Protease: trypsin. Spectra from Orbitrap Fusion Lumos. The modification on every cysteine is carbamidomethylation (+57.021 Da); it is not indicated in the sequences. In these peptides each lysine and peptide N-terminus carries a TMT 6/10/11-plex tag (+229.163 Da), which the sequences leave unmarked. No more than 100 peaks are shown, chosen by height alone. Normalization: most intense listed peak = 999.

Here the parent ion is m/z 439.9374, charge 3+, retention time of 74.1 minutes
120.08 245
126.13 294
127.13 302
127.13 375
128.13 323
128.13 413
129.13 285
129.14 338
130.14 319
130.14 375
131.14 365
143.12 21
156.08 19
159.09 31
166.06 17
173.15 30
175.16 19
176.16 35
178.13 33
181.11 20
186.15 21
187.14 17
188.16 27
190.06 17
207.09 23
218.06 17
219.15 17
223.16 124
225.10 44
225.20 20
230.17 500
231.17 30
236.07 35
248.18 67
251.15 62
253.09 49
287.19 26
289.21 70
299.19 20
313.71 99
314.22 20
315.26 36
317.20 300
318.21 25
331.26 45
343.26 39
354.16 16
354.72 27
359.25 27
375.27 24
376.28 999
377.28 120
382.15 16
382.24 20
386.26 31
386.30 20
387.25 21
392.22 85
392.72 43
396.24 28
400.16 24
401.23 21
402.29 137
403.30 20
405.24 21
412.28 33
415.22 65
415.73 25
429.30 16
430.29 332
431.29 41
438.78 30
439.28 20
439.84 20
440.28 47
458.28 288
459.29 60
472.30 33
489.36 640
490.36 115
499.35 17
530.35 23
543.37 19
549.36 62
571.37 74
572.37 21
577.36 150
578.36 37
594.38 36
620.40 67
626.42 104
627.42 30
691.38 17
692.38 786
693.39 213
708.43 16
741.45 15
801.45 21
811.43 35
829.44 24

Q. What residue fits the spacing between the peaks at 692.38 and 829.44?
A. The gap amounts to 137.06; the matching residue is histidine (H) at residue mass 137.06.

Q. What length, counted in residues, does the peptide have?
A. It contains 7 residues.

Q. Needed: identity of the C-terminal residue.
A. Lysine, written K.

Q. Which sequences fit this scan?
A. SIFDHIK
How sure: high

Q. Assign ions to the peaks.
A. 376.28 is y1+, 692.38 is b4+, 489.36 is y2+, 230.17 is intact tag, 128.13 is reporter, 127.13 is reporter, 130.14 is reporter, 131.14 is reporter, 129.14 is reporter, 430.29 is b2+, 128.13 is reporter, 130.14 is reporter, 127.13 is reporter, 317.20 is b1+, 126.13 is reporter, 129.13 is reporter, 120.08 is Imm-F, 693.39 is b4+ iso1, 577.36 is b3+, 402.29 is a2+, 223.16 is int(HI-CO), 377.28 is y1+ iso1, 490.36 is y2+ iso1, 626.42 is y3+, 313.71 is y3++, 289.21 is a1+, 415.22 is b5++, 251.15 is int(HI), 549.36 is a3+, 253.09 is int(DH), 225.10 is int(DH-CO), 431.29 is b2+ iso1, 578.36 is b3+ iso1, 811.43 is b5-H2O+, 412.28 is b2-H2O+, 231.17 is intact tag iso1, 627.42 is y3+ iso1, 359.25 is y1-NH3+, 318.21 is b1+ iso1, 415.73 is b5++ iso1, 400.16 is int(FDH), 829.44 is b5+, 801.45 is a5+, 403.30 is a2+ iso1, 314.22 is y3++ iso1, 741.45 is y4+

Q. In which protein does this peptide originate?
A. Bcl-2-associated transcription factor 1 (Bclaf1, Q8K019), residues 585 to 591.

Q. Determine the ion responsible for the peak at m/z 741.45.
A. Ion: y4+. m/z: 741.45. Corresponds to the last 4 residues (DHIK), charge 1+.

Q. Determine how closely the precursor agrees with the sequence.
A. From the calculated m/z, 439.9359, an error of +3.5 ppm follows.

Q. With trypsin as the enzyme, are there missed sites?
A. None were missed.